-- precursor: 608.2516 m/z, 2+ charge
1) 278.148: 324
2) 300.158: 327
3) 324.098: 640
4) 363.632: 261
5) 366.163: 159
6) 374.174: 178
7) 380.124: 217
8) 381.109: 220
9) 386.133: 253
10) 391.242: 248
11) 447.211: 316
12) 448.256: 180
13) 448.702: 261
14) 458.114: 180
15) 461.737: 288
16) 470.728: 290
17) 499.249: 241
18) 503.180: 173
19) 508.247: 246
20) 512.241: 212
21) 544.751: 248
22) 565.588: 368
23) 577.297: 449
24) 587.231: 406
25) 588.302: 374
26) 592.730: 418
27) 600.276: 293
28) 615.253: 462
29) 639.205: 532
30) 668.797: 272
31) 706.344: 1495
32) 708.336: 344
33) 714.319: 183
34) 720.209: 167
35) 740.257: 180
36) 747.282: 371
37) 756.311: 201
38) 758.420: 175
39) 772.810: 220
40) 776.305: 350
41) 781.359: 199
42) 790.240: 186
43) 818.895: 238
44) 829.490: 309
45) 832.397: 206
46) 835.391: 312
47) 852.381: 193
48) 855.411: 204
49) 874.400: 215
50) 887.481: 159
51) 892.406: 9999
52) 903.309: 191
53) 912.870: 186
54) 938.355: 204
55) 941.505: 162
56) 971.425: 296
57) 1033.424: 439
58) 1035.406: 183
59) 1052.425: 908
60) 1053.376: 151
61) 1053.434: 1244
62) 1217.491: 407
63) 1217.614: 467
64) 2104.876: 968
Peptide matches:
- YC(+57.02)GEEEGLMK	very strong, 99%
Modifications: carbamidomethylation on C2 | Chemical formula: C50H78N12O19S2 | Precursor mass error: -5.0 ppm | Observed mass: 1214.489 Da | Residues the ladder does not order: M9-K10
Annotated peaks:
mz,ion
278.148,y2
324.098,b2
391.242,y3
448.256,y4
577.297,y5
639.205,b5
706.344,y6
835.391,y7
874.400,y8-H2O
892.406,y8
938.355,b8
1035.406,y9-NH3
1052.425,y9

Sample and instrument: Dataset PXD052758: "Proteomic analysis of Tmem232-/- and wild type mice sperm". The sample derives from Mus musculus. The sample: material: sperm from caudal epididymis; time: 8 weeks old; multiplexed genotypes: Tmem232 knockout and wild type. The proteins had been digested by trypsin. Data acquired on timsTOF Pro. The software merged each recognised isotope cluster into one peak at charge 1.